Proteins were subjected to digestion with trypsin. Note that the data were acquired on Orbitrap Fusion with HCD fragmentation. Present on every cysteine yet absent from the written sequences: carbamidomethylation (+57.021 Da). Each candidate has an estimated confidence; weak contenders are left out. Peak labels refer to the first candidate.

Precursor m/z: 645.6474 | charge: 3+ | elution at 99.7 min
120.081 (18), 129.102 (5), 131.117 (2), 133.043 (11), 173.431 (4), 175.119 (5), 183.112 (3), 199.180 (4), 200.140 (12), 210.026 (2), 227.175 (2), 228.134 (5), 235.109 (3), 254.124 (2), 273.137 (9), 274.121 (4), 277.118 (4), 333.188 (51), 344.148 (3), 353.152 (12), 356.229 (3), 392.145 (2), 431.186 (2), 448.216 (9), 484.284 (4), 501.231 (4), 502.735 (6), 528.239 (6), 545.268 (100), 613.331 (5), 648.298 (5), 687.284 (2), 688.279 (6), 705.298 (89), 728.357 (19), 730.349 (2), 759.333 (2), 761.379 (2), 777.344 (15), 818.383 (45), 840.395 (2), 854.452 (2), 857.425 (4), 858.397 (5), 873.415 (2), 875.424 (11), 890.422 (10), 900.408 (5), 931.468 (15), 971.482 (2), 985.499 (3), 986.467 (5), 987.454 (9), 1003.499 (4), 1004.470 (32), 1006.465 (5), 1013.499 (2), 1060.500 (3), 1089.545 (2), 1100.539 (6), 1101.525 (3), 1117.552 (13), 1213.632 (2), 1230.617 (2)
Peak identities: y5+ (545.268), y6+ (705.298), y3+ (333.188), y7+ (818.383), b8+ (1004.470), b6+ (728.357), Imm-F (120.081), y8+ (931.468), b9+ (1117.552), a2+ (200.140), y6++ (353.152), b7+ (875.424), Imm-C(cam) (133.043), y4+ (448.216), y5++ (273.137), y5-NH3+ (528.239), b8++ (502.735), b7-NH3+ (858.397), y1+ (175.119), b2+ (228.134), b8-H2O+ (986.467), b5+ (613.331), KQED internal (501.231), b4+ (484.284), LC internal (274.121), LL-CO internal (199.180), FE internal (277.118), y9+ (1060.500), y6-H2O++ (344.148), b3+ (356.229), y6-H2O+ (687.284), EDF internal (392.145), y4-NH3+ (431.186), LL internal (227.175)
Possible identities: {"NLKQEDFELLCPDGTR": "99%"}
Calculated monoisotopic mass: 1933.9204 Da; Mass error: -0.0 ppm; Share of listed intensity explained: 82%; Precursor neutral mass: 1933.920 Da